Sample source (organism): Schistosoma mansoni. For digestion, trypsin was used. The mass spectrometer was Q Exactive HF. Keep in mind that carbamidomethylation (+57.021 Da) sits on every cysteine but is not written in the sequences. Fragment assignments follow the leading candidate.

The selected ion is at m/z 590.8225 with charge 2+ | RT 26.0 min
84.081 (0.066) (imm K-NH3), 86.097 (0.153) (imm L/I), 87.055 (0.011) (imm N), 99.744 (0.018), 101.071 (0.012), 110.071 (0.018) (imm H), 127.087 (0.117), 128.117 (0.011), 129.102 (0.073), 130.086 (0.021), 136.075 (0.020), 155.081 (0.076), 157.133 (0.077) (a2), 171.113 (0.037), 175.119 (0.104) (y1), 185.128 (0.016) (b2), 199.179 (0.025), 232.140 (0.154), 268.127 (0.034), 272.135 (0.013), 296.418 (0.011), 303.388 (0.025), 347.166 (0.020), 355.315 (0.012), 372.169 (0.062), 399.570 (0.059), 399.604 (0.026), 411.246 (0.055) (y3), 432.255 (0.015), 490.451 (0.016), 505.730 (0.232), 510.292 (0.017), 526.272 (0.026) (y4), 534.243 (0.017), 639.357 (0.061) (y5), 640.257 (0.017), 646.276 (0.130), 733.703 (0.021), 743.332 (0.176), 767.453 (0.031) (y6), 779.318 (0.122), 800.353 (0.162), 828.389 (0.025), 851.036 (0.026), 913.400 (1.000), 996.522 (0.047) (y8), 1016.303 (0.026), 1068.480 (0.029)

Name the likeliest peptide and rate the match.
ALNDKLDVHR [0.99]